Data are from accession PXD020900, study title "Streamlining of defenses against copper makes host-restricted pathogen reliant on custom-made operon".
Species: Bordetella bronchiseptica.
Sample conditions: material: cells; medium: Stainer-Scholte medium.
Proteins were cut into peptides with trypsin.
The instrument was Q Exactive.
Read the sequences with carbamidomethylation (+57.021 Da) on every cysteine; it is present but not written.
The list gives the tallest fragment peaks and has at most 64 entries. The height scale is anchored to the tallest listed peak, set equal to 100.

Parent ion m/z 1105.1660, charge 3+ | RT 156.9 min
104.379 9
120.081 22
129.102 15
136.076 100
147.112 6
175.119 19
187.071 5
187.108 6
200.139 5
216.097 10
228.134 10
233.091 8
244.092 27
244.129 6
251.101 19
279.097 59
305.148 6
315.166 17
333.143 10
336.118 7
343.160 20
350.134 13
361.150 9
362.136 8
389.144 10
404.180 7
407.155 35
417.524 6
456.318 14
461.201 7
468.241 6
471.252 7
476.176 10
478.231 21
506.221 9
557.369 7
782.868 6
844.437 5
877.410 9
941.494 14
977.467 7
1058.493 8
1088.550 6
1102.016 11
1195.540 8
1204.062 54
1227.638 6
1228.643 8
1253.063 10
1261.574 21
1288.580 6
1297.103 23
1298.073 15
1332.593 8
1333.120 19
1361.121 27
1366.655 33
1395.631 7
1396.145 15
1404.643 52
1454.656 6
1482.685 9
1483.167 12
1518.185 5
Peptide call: YDAGVSGAADGFSYSLSTGYGQSHGFNATNRR
Probability correct: 90%
Competing matches: n/a
Chemical formula: C142H205N43O50
Theoretical neutral mass: 3312.4820 Da
Cleavages seen: 14 of 31
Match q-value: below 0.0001
Organism: Bordetella bronchiseptica
Neutral mass: 3312.476 Da
Fragment matches:
104.379 9 ?
120.081 22 immonium F
129.102 15 ?
136.076 100 immonium Y
147.112 6 ?
175.119 19 y1
187.071 5 internal DA
187.108 6 internal VS
200.139 5 ?
216.097 10 internal QS
228.134 10 internal AGV
233.091 8 ?
244.092 27 internal DAG
244.129 6 internal GVS
251.101 19 a2
279.097 59 b2
305.148 6 ?
315.166 17 internal AGVS
333.143 10 ?
336.118 7 ?
343.160 20 internal DAGV
350.134 13 b3
361.150 9 ?
362.136 8 ?
389.144 10 b4-H2O
404.180 7 ?
407.155 35 b4
417.524 6 ?
456.318 14 ?
461.201 7 ?
468.241 6 y8(2+)
471.252 7 ?
476.176 10 ?
478.231 21 a5
506.221 9 b5
557.369 7 ?
782.868 6 y14(2+)
844.437 5 ?
877.410 9 ?
941.494 14 ?
977.467 7 ?
1058.493 8 y19(2+)
1088.550 6 ?
1102.016 11 y20(2+)
1195.540 8 y22-NH3(2+)
1204.062 54 y22(2+)
1227.638 6 ?
1228.643 8 ?
1253.063 10 y23-NH3(2+)
1261.574 21 y23(2+)
1288.580 6 y24-NH3(2+)
1297.103 23 y24(2+)
1298.073 15 ?
1332.593 8 y25(2+)
1333.120 19 ?
1361.121 27 y26(2+)
1366.655 33 ?
1395.631 7 y27-H2O(2+)
1396.145 15 y27-H2O(2+) isotope
1404.643 52 y27(2+)
1454.656 6 ?
1482.685 9 y29(2+)
1483.167 12 ?
1518.185 5 y30(2+)